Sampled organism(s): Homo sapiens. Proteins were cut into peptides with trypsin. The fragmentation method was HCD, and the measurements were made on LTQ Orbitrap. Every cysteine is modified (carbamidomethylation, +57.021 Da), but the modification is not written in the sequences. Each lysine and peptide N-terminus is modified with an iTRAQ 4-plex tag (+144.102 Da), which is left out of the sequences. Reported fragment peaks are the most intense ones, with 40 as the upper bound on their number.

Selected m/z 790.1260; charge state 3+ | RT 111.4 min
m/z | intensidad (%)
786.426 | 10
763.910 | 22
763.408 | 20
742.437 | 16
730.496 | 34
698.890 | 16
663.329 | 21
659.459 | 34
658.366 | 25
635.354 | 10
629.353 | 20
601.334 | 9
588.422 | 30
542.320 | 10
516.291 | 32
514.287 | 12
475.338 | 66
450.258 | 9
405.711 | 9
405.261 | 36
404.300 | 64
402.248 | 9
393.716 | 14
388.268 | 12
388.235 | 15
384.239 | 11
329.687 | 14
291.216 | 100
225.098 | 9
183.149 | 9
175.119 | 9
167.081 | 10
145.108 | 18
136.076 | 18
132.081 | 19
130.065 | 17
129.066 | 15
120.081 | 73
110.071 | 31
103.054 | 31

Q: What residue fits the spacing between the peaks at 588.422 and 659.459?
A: The gap amounts to 71.037; the matching residue is alanine (A) at residue mass 71.037.

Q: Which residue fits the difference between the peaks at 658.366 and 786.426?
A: The residue matching the gap of 128.060 is glutamine (Q), residue mass 128.059.

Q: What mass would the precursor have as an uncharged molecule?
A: Evaluating 3 × (m/z − 1.00728) gives 2367.356 Da.

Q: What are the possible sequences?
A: RLEDQLAGLQQELAALALK (near certain)

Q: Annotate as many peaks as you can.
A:
ion	m/z
AG internal	129.066
cleaved tag	145.108
y1	291.216
b4++	329.687
b5++	393.716
y2	404.300
b6++	450.258
y3	475.338
b8++	514.287
y4	588.422
b4	658.366
y5	659.459
b11++	698.890
y6	730.496
b12++	763.408
b12++ iso1	763.910
b5	786.426

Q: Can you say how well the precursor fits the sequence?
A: The error is -7.1 ppm relative to the theoretical m/z of 790.1316.

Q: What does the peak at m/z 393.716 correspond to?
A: What appears at m/z 393.716 is b5++, namely the first 5 residues (RLEDQ), charge 2+.